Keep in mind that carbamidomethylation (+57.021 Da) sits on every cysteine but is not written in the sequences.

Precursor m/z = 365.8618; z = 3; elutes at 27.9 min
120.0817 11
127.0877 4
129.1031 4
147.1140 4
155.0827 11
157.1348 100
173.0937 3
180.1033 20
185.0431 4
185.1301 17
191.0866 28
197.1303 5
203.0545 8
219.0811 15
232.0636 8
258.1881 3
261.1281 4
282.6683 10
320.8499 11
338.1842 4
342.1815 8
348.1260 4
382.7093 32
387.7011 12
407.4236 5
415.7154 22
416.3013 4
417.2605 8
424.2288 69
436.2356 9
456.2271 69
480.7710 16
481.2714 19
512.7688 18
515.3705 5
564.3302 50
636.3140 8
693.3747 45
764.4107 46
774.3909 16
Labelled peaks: {"y1+": 147.1140, "y3+": 417.2605, "y4+": 564.3302, "y4++": 282.6683, "y5+": 693.3747, "y6+": 764.4107, "y6++": 382.7093, "y7++": 456.2271, "y8++": 512.7688, "y8+++": 342.1815, "b2+": 185.1301, "y1-H2O+": 129.1031, "y5-H2O++": 338.1842, "y7-CH4SO++": 424.2288, "y8-CH4SO++": 480.7710, "a2+": 157.1348, "internal M(ox)A-CO": 191.0866, "internal M(ox)A": 219.0811, "internal LM(ox)": 261.1281, "internal M(ox)AE": 348.1260, "immonium F": 120.0817, "y8-CH4SO++ isotope": 481.2714}
Likeliest peptide: ALM(ox)AEFNRK
ID confidence: high
Modified residues: oxidation on M3
Formula: C47H78N14O14S
Error: +8.5 ppm
Intensity explained: 78%
Cleavages seen: 7 of 8
Protein match: Sialate:O-sulfotransferase 2 (WSCD2, Q2TBF2)
Organism: Homo sapiens
Order not shown by the fragments: N7-R8

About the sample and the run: Origin (species): Homo sapiens. enzyme=trypsin. Dissociation method: HCD.